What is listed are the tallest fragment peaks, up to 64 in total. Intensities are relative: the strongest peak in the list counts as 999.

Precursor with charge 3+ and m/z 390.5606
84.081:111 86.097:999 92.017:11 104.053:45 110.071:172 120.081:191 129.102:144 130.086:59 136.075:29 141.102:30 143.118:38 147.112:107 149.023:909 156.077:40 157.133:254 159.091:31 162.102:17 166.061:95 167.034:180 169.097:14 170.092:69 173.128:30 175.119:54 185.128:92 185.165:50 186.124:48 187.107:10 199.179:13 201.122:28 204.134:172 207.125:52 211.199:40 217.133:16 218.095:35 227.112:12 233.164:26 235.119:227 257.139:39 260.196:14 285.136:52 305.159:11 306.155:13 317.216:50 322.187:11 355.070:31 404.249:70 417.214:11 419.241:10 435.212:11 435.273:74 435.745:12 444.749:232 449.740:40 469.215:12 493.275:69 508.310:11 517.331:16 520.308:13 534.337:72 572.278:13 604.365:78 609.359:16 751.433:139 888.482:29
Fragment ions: [(147.112, "y1"), (204.134, "y2"), (317.216, "y3"), (404.249, "y4"), (517.331, "y5"), (604.365, "y6"), (751.433, "y7"), (444.749, "y8++"), (493.275, "y9++"), (185.128, "b2"), (419.241, "b4"), (129.102, "y1-H2O"), (130.086, "y1-NH3"), (186.124, "y2-H2O"), (187.107, "y2-NH3"), (435.745, "y8-H2O++"), (157.133, "a2"), (141.102, "internal AP-CO"), (169.097, "internal AP"), (173.128, "internal SI-CO"), (201.122, "internal SI"), (207.125, "internal PH-CO"), (235.119, "internal PH"), (257.139, "internal HF-CO"), (285.136, "internal HF"), (306.155, "internal APH"), (469.215, "internal PHFS"), (84.081, "immonium K-NH3"), (86.097, "immonium L/I"), (110.071, "immonium H"), (120.081, "immonium F")]
Best match: LAPHFSISLGK (confidence 50%); alternatively LAPHFSISIGK (confidence 50%)
The I/L forms fit the peaks equally well.
Measured neutral mass: 1168.660 Da

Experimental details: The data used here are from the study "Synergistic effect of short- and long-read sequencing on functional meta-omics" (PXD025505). The sample: organism: human gut metagenome; material: feces; clinical group: healthy; extract: protein fraction from sequential DNA/RNA/protein extraction, in-gel tryptic digest. Protease used: trypsin. The instrument in this experiment was Q Exactive HF.